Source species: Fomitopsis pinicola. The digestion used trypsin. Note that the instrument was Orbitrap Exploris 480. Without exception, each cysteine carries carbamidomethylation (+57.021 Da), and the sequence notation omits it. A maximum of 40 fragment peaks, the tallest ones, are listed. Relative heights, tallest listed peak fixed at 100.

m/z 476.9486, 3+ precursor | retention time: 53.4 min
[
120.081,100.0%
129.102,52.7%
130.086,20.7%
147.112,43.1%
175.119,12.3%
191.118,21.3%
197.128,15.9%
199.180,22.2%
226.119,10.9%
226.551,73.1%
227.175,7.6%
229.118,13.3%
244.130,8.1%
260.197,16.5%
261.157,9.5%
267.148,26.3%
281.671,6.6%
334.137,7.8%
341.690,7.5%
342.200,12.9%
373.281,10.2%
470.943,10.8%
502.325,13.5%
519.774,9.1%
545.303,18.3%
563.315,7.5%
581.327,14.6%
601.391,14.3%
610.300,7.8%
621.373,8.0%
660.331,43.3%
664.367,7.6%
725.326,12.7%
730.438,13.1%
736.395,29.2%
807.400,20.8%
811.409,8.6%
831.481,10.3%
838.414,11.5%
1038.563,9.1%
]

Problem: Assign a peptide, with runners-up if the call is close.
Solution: QLDKLTEVEIIK
Probability correct: 0.99

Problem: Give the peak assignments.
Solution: y1 at 147.112, y2 at 260.197, y3 at 373.281, y4 at 502.325, y5 at 601.391, y6 at 730.438, y7 at 831.481, y1-H2O at 129.102, y1-NH3 at 130.086, b5-NH3 at 581.327, b6-NH3^2 at 341.690, b9-H2O^2 at 519.774, prec-H2O^3 at 470.943
Likely also present: ILDWYNK [z=2] - b2 at 227.175, y2 at 261.157, b3 at 342.200, y4 at 610.300, y5 at 725.326, y6 at 838.414